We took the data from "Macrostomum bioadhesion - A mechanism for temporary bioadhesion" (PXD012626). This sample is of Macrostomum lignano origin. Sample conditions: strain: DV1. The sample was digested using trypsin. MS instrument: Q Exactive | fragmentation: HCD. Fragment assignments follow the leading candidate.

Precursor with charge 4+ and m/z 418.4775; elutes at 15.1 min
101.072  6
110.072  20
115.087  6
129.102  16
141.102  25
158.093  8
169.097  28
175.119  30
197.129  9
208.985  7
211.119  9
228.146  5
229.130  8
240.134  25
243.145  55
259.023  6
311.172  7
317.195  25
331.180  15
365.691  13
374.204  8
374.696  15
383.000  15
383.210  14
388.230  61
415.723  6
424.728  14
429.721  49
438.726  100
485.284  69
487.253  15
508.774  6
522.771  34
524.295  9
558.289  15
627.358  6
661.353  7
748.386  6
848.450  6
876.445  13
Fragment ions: 175.119: y1; 317.195: y3; 388.230: y4; 485.284: y5; 243.145: y5 2+; 627.358: y7; 228.146: b2; 524.295: b6; 661.353: b7; 331.180: b7 2+; 748.386: b8; 374.696: b8 2+; 876.445: b9; 438.726: b9 2+; 487.253: b10 2+; 522.771: b11 2+; 558.289: b12 2+; 158.093: y1-NH3; 229.130: y2-NH3; 211.119: b2-NH3; 365.691: b8-H2O 2+; 429.721: b9-H2O 2+; 848.450: a9; 141.102: int. PA-CO; 169.097: int. PA; 240.134: int. PAA; 311.172: int. PAAA; 101.072: immonium Q; 110.072: immonium H
Possible sequences:
- ARPAGAHSQPAAAPAAAR, probability 0.99
Modifications: none; Cleavages seen: 12 of 17; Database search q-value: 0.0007; Neutral mass: 1669.881 Da; Order taken from the database: A1-R2, P3-A6